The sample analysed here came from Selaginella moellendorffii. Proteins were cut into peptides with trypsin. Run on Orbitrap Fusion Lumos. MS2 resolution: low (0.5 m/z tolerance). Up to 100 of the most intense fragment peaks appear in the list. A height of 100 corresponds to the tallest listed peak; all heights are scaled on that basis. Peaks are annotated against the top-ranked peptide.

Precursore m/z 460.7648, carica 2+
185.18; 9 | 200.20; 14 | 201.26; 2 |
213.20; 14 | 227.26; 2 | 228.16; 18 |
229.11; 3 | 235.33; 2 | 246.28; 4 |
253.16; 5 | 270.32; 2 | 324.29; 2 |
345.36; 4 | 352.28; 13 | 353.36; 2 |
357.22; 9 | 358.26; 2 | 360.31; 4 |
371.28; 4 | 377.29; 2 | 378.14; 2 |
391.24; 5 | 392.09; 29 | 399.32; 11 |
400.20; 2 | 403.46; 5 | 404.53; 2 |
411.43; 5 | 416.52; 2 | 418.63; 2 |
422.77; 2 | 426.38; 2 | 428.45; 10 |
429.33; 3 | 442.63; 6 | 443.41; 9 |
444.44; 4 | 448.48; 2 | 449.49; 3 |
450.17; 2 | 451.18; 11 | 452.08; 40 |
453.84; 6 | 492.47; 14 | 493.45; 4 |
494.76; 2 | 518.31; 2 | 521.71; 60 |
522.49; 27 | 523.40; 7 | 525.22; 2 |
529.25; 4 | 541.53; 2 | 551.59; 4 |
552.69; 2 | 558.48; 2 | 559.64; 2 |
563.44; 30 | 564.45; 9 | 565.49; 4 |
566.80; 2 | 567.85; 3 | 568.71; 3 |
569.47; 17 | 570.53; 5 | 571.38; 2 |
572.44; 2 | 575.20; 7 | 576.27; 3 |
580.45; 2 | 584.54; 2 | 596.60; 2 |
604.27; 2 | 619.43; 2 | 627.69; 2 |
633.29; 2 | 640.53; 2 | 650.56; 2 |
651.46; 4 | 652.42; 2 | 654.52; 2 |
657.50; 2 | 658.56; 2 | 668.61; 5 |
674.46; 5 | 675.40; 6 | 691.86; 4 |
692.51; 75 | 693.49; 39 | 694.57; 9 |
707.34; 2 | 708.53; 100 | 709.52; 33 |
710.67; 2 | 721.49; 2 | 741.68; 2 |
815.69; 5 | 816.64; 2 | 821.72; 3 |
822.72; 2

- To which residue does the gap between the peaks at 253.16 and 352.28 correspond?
  The spacing of 99.12 matches valine (V), whose residue mass is 99.07.

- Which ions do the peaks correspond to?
  y2 = 253.16, y3 = 352.28, y6 = 651.46, y7 = 708.53, b2 = 213.20, b3 = 270.32, b4 = 399.32, b6 = 569.47, b7 = 668.61, a2 = 185.18, a4 = 371.28, precursor-H2O++ = 452.08, y3 13C = 353.36, b4 13C = 400.20, b6 13C = 570.53, y6 13C = 652.42, y7 13C = 709.52

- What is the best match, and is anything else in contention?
  1) VLGEGIVPH (98%)

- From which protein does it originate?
  Probable N-acetyl-gamma-glutamyl-phosphate reductase, chloroplastic (SELMODRAFT_268455, D8SDJ9), residues 335 to 343 (other genes whose proteins hold it: 1).